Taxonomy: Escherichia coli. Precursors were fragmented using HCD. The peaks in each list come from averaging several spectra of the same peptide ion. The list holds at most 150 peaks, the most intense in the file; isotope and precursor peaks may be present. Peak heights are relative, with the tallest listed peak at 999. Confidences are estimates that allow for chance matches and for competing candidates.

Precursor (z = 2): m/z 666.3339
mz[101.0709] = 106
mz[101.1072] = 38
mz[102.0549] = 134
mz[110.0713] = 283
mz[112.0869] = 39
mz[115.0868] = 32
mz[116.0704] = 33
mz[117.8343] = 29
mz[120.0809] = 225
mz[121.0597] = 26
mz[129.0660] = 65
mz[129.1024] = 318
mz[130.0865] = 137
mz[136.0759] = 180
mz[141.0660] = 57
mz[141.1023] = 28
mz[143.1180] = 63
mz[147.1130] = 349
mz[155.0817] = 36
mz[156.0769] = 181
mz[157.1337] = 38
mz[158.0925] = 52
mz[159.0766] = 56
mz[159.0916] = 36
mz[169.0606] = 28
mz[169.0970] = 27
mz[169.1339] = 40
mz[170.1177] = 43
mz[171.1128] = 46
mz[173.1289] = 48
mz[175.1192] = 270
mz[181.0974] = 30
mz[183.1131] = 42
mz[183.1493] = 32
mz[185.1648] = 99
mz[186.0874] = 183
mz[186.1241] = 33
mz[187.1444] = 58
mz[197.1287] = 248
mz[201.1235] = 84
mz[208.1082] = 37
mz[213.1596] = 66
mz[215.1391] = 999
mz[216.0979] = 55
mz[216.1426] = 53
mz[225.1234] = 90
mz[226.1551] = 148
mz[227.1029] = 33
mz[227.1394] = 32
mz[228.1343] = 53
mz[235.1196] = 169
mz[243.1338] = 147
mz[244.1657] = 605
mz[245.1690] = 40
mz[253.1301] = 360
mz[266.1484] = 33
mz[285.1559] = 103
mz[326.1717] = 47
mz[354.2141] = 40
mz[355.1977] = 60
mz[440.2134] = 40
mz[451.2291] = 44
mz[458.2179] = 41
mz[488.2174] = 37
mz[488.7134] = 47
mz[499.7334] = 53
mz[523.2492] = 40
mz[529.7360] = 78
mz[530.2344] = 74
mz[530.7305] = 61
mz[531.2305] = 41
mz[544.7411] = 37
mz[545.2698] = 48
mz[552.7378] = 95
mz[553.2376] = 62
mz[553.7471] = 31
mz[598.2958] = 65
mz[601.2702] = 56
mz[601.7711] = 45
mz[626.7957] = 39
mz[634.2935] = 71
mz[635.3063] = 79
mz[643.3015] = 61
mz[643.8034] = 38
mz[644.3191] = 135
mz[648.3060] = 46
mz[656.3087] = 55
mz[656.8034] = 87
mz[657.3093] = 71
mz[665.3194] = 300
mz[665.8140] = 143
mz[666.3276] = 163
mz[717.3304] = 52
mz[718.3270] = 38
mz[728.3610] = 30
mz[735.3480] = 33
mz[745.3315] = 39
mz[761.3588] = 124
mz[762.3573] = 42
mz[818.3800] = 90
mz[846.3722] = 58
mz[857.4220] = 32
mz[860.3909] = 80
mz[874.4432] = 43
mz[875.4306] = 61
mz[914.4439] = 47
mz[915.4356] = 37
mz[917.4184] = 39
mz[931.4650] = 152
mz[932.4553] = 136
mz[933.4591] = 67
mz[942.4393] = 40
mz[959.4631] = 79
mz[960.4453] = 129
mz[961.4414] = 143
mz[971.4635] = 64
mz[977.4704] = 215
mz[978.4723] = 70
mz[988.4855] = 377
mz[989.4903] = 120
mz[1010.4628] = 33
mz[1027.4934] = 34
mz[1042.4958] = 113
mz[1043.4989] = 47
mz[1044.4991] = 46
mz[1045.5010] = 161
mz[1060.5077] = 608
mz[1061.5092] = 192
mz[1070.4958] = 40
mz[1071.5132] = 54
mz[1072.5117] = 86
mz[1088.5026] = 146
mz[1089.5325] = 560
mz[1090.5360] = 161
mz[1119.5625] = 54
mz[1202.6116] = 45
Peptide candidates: {"ELTGGIYFGQPK plus a sodium ion in place of a proton (+21.982 Da), site not determined": "almost certain, 99%"}
Organism: Escherichia coli
Peak identities: 101.0709: imm. Q | 101.1072: imm. K | 102.0549: a1 | 120.0809: imm. F | 136.0759: imm. Y | 169.0970: y1 | 215.1391: a2 | 216.0979: internal TGG | 216.1426: a2 13C | 225.1234: b2-H2O | 228.1343: internal GGI | 243.1338: b2 | 266.1484: y2 | 326.1717: b3-H2O | 440.2134: b5-H2O | 451.2291: y4 | 545.2698: y10^2 | 598.2958: y5 | 666.3276: precursor^2 | 761.3588: y6 | 762.3573: y6 13C | 857.4220: y7-NH3 | 874.4432: y7 | 914.4439: y8-NH3 | 915.4356: y8-NH3 13C | 931.4650: y8 | 932.4553: y8 13C | 933.4591: y8 13C2 | 971.4635: y9-NH3 | 988.4855: y9 | 989.4903: y9 13C | 1071.5132: y10-H2O | 1072.5117: y10-NH3 | 1089.5325: y10 | 1090.5360: y10 13C | 1202.6116: y11